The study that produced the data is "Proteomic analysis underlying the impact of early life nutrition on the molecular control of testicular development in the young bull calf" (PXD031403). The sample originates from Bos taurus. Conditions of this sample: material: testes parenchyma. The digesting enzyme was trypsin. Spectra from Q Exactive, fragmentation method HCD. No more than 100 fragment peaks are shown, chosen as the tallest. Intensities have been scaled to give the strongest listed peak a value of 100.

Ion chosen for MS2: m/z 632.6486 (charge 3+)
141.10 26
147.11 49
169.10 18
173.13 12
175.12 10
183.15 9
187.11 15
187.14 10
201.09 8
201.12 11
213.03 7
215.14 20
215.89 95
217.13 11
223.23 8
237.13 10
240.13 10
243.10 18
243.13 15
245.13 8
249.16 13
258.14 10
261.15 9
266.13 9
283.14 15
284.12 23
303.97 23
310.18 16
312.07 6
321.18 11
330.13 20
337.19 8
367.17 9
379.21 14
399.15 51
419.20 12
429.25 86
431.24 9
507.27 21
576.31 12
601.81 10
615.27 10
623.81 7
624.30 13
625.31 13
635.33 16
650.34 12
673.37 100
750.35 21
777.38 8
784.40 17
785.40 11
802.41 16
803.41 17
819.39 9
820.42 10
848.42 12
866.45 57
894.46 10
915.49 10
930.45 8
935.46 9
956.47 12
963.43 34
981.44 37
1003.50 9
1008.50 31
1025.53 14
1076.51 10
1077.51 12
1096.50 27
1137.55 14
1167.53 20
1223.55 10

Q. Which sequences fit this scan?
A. {"HQLQQDSGSLEPFPGQK": "99%"}

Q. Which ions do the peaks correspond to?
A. 147.11 (y1), 258.14 (y2-NH3), 266.13 (b2), 283.14 (internal PGQ), 337.19 (y6(2+)), 367.17 (b6-NH3(2+)), 379.21 (b3), 419.20 (b7(2+)), 429.25 (y4), 507.27 (b4), 576.31 (y5), 635.33 (b5), 673.37 (y6), 750.35 (b6), 784.40 (y7-H2O), 802.41 (y7), 915.49 (y8), 963.43 (b9-H2O), 981.44 (b9), 1076.51 (b10-H2O), 1077.51 (b10-H2O iso1)

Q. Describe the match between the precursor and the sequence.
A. Error +3.5 ppm vs. calculated m/z 632.6464.

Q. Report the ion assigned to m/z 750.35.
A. m/z 750.35 is labelled b6, which refers to the first 6 residues (HQLQQD), charge 1+.